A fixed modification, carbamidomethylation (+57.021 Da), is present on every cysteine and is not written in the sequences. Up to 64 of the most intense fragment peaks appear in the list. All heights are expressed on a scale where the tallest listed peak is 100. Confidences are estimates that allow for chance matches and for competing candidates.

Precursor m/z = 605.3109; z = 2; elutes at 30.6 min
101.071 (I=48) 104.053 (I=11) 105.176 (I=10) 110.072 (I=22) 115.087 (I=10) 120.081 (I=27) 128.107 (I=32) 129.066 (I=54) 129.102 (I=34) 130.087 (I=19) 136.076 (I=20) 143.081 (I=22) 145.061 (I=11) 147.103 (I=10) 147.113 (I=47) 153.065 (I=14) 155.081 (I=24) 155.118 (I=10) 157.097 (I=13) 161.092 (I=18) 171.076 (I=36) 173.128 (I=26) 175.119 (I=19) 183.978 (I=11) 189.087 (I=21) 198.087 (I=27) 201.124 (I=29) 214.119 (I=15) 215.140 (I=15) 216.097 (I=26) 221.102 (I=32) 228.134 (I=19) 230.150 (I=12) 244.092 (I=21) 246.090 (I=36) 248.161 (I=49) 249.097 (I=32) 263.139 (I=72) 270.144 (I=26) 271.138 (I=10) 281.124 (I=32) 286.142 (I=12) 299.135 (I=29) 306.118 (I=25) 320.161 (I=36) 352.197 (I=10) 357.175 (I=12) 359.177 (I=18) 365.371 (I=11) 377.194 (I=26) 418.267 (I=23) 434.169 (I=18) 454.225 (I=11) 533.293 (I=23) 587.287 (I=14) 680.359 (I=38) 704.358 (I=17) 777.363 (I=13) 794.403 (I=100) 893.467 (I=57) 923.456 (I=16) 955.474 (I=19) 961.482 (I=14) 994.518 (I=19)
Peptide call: GASTVNFN(deam)GITK, probability 0.99
Modified residues: deamidation on N8
Calculated monoisotopic mass: 1208.6037 Da
Precursor mass error: +2.9 ppm
Backbone bonds with an ion: 9 of 11
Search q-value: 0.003
Observed mass: 1208.607 Da
Order taken from the database: G1-A2, G9-I10
Marked peaks:
101.071 (I=48) [a_2] 104.053 (I=11) [none] 105.176 (I=10) [none] 110.072 (I=22) [none] 115.087 (I=10) [none] 120.081 (I=27) [immonium F] 128.107 (I=32) [none] 129.066 (I=54) [b_2] 129.102 (I=34) [y_1-H2O] 130.087 (I=19) [y_1-NH3] 136.076 (I=20) [none] 143.081 (I=22) [none] 145.061 (I=11) [none] 147.103 (I=10) [none] 147.113 (I=47) [y_1] 153.065 (I=14) [none] 155.081 (I=24) [none] 155.118 (I=10) [none] 157.097 (I=13) [none] 161.092 (I=18) [none] 171.076 (I=36) [none] 173.128 (I=26) [none] 175.119 (I=19) [none] 183.978 (I=11) [none] 189.087 (I=21) [none] 198.087 (I=27) [b_3-H2O] 201.124 (I=29) [none] 214.119 (I=15) [none] 215.140 (I=15) [none] 216.097 (I=26) [b_3] 221.102 (I=32) [none] 228.134 (I=19) [none] 230.150 (I=12) [y_2-H2O] 244.092 (I=21) [none] 246.090 (I=36) [none] 248.161 (I=49) [y_2] 249.097 (I=32) [none] 263.139 (I=72) [none] 270.144 (I=26) [none] 271.138 (I=10) [none] 281.124 (I=32) [none] 286.142 (I=12) [none] 299.135 (I=29) [b_4-H2O] 306.118 (I=25) [none] 320.161 (I=36) [none] 352.197 (I=10) [none] 357.175 (I=12) [none] 359.177 (I=18) [none] 365.371 (I=11) [none] 377.194 (I=26) [none] 418.267 (I=23) [y_4] 434.169 (I=18) [internal NFN(deam)G] 454.225 (I=11) [none] 533.293 (I=23) [y_5] 587.287 (I=14) [none] 680.359 (I=38) [y_6] 704.358 (I=17) [none] 777.363 (I=13) [none] 794.403 (I=100) [y_7] 893.467 (I=57) [y_8] 923.456 (I=16) [none] 955.474 (I=19) [none] 961.482 (I=14) [none] 994.518 (I=19) [y_9]

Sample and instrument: enzyme=trypsin. Setup: Q Exactive HF, HCD.